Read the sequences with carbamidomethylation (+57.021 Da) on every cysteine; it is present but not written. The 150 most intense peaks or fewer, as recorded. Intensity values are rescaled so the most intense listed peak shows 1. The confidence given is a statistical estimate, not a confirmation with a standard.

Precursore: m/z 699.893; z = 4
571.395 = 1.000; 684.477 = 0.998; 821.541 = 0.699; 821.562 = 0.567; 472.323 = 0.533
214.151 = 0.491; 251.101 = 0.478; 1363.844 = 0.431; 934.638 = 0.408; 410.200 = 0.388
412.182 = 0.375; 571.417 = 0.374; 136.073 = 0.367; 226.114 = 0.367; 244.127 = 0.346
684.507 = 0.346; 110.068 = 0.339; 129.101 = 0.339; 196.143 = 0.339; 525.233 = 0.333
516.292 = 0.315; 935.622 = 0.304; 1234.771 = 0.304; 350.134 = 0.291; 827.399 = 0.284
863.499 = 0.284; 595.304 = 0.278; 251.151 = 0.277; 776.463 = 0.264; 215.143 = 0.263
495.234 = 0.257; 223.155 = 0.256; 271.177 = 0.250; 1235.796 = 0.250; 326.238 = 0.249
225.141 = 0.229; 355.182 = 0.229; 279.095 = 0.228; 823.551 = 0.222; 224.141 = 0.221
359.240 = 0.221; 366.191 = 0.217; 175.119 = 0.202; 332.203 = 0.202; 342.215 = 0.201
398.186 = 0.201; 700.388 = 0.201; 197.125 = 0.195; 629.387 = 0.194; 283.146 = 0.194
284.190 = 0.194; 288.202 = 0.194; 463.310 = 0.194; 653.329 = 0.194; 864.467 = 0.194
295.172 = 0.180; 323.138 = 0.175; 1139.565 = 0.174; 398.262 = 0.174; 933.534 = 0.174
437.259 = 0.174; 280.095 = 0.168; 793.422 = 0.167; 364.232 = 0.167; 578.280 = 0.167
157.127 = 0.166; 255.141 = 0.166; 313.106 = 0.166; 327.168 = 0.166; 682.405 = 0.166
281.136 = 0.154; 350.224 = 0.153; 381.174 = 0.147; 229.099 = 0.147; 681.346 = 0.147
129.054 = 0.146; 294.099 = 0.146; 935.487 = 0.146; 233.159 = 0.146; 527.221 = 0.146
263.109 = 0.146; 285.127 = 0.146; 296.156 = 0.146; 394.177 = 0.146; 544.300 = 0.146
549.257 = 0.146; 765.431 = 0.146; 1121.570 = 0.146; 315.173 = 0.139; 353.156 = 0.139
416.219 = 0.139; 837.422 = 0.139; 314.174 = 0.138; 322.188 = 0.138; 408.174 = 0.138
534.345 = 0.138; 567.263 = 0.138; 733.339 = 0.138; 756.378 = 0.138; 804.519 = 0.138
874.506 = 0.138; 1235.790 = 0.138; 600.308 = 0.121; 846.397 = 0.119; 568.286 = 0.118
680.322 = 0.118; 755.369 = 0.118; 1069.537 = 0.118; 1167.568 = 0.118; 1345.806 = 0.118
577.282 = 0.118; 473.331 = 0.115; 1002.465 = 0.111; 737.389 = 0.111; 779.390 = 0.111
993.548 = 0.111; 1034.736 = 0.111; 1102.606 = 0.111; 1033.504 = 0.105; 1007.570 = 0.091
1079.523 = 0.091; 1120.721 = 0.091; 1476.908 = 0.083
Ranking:
* QLADDKTAKDYAIEGGSVLHLVLALR (90%)
Chemical formula: C124H206N34O39; Calculated monoisotopic mass: 2795.5181 Da; Share of listed intensity explained: 34%; Source protein: Ubiquitin-NEDD8-like protein RUB2 (RUB2, Q8RUC6); Location: 125-150; Protein's organism: Arabidopsis thaliana; Measured neutral mass: 2795.543 Da
Labelled peaks:
| m/z | ion |
|---|---|
| 571.395 | y5 |
| 684.477 | y6 |
| 821.541 | y7 |
| 472.323 | y4 |
| 214.151 | a2 |
| 934.638 | y8 |
| 410.200 | b4-H2O |
| 136.073 | Imm-Y |
| 244.127 | internal GSV |
| 525.233 | b5-H2O |
| 1234.771 | y12 |
| 350.134 | internal DYA |
| 271.177 | y2-NH3 |
| 224.141 | b2-H2O |
| 359.240 | y3 |
| 175.119 | y1 |
| 342.215 | y3-NH3 |
| 288.202 | y2 |
| 653.329 | b6-H2O |
| 295.172 | b3-H2O |
| 364.232 | internal LHL |
| 327.168 | b6-H2O++ |
| 682.405 | y13++ |
| 296.156 | b3-NH3 |
| 314.174 | internal AIE |
| 804.519 | y7-NH3 |
| 755.369 | b7-NH3 |
| 1069.537 | b10-NH3 |
| 1345.806 | y13-H2O |
| 1120.721 | y10 |
| 1476.908 | y14 |

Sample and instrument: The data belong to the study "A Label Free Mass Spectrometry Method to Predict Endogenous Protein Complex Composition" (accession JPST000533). Biological source: Arabidopsis thaliana. Proteins were proteolysed with trypsin.